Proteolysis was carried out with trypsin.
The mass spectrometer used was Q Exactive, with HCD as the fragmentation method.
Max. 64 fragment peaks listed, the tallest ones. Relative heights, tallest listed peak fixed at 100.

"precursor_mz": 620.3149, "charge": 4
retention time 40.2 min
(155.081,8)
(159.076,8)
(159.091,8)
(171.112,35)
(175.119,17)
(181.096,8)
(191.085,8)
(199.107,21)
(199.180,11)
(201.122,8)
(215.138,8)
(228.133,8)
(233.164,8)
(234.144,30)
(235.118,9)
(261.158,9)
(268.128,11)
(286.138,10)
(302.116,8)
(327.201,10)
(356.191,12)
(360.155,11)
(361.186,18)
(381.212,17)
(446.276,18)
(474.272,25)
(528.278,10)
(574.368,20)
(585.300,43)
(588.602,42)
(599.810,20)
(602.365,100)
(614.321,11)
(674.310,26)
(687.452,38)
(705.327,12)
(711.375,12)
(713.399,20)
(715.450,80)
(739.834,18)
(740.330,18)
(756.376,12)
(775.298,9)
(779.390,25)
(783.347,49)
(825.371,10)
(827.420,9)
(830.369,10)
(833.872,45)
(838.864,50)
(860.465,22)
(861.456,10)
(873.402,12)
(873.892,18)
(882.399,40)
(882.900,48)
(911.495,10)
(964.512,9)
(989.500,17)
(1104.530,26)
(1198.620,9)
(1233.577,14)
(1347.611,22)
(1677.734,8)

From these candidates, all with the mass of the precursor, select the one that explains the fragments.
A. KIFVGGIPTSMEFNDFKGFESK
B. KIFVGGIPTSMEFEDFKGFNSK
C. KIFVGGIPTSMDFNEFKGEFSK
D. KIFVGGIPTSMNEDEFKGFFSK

Candidate D. Looking at matched b and y ions, we get 10 for A, 10 for B, 11 for C and 18 for D.

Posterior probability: 99%
Assigned peaks:
* 234.144 = y2
* 381.212 = y3
* 528.278 = y4
* 585.300 = y5
* 713.399 = y6
* 860.465 = y7
* 989.500 = y8
* 1104.530 = y9
* 1233.577 = y10
* 1347.611 = y11
* 674.310 = y11(2+)
* 739.834 = y12(2+)
* 783.347 = y13(2+)
* 833.872 = y14(2+)
* 882.399 = y15(2+)
* 588.602 = y15(3+)
* 602.365 = b6
* 715.450 = b7
* 873.402 = y15-H2O(2+)
* 873.892 = y15-NH3(2+)
* 614.321 = b12-H2O(2+)
* 574.368 = a6
* 687.452 = a7
* 171.112 = internal GI
* 181.096 = internal PT-H2O
* 199.107 = internal PT
* 228.133 = internal GGI
* 233.164 = internal IF-CO
* 261.158 = internal IF
* 268.128 = internal PTS-H2O
* 286.138 = internal PTS
* 327.201 = internal VGGI
* 361.186 = internal FVGG
* 740.330 = y12(2+) isotope
* 882.900 = y15(2+) isotope